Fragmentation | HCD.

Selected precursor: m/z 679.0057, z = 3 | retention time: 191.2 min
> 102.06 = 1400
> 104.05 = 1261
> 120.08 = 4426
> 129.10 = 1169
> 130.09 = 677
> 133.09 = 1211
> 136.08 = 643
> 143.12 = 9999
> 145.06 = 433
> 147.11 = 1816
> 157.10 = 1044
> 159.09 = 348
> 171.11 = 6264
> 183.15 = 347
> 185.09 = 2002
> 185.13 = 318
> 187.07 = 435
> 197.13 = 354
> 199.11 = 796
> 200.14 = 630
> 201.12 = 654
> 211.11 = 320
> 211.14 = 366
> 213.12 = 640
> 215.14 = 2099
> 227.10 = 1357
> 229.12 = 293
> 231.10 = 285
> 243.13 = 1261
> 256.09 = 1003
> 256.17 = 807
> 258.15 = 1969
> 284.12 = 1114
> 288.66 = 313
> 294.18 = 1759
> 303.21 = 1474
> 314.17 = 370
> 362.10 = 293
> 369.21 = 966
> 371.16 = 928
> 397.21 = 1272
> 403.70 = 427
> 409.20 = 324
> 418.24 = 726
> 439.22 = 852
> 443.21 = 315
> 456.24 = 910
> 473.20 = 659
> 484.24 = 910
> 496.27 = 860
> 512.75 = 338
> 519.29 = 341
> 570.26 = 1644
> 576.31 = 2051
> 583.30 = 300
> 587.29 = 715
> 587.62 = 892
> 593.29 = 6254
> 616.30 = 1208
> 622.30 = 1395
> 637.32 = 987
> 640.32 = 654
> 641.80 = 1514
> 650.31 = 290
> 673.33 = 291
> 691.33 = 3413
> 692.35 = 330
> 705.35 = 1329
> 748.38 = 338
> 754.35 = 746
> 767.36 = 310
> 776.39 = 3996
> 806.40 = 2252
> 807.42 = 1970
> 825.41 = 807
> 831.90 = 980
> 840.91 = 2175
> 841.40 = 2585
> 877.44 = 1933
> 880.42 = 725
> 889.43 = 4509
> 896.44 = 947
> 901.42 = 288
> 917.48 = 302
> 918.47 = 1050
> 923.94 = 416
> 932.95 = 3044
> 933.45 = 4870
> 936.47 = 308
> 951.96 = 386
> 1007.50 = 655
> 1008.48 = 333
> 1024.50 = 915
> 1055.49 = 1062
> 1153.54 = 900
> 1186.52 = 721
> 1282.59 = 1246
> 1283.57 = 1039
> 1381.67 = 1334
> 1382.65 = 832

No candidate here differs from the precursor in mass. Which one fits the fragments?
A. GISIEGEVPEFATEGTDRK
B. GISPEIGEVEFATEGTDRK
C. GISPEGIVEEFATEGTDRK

Which one? C, GISPEGIVEEFATEGTDRK. The b and y ions that match come to 18 for A, 23 for B and 25 for C.

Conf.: 99%
Labelled peaks:
* 143.12 = a2
* 171.11 = b2
* 593.29 = y16(3+)
* 933.45 = y17(2+) iso1
* 889.43 = y16(2+)
* 120.08 = immonium F
* 776.39 = y14(2+)
* 691.33 = y12(2+)
* 932.95 = y17(2+)
* 841.40 = y15(2+) iso1
* 806.40 = y7
* 840.91 = y15(2+)
* 576.31 = y5
* 185.09 = SP internal
* 258.15 = b3
* 877.44 = y8
* 147.11 = y1
* 641.80 = y11(2+)
* 303.21 = y2
* 102.06 = immonium E
* 622.30 = y17(3+)
* 227.10 = PE internal
* 1381.67 = y12
* 705.35 = y6
* 397.21 = PEGI internal
* 1282.59 = y11
* 129.10 = y1-H2O
* 284.12 = PEG internal
* 157.10 = SP-CO internal
* 831.90 = y15-H2O(2+)
* 371.16 = SPEG internal
* 1024.50 = y9
* 456.24 = a5
* 484.24 = b5
* 1153.54 = y10
* 496.27 = PEGIV internal
* 439.22 = y8(2+)
* 199.11 = PE-CO internal
* 418.24 = y3
* 880.42 = y16-H2O(2+)
* 130.09 = y1-NH3
* 201.12 = IS internal
* 187.07 = EG internal
* 403.70 = y7(2+)
* 923.94 = y17-H2O(2+)
* 519.29 = y4
* 512.75 = y9(2+)
* 211.11 = VE-H2O internal
* 288.66 = y5(2+)
* 229.12 = VE internal
* 673.33 = parent-NH3(3+)
* 231.10 = TE internal